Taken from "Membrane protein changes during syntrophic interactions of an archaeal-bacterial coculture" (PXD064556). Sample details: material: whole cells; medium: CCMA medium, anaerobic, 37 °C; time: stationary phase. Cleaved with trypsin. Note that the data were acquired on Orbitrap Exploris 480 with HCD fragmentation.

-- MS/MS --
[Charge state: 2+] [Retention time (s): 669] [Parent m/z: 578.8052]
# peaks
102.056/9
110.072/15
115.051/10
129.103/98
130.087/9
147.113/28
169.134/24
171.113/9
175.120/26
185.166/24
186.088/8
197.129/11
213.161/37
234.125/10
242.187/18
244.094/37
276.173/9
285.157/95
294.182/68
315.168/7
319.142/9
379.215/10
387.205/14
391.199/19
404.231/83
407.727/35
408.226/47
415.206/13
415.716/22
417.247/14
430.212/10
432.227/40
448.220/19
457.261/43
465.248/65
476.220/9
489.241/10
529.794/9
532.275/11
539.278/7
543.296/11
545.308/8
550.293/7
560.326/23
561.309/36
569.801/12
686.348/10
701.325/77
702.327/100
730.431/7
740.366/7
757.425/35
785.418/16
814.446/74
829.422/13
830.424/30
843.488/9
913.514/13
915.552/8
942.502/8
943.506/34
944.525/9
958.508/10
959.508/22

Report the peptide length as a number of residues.
11 amino acid residues.

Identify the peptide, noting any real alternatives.
1) GGEVGPKDIER (prob. 99%)

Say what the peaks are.
102.056  E immonium
115.051  b2
175.120  y1
244.094  b3
379.215  y6(2+)
407.727  y7(2+)
417.247  y3
457.261  y8(2+)
532.275  y4
550.293  y10(2+)
569.801  precursor-H2O(2+)
740.366  b8
757.425  y6
814.446  y7
913.514  y8
Another precursor seems to contribute: VLIKPDENAR (2+), giving b2 213.161, y4 489.241, y6 701.325, y7 829.422, y8 942.502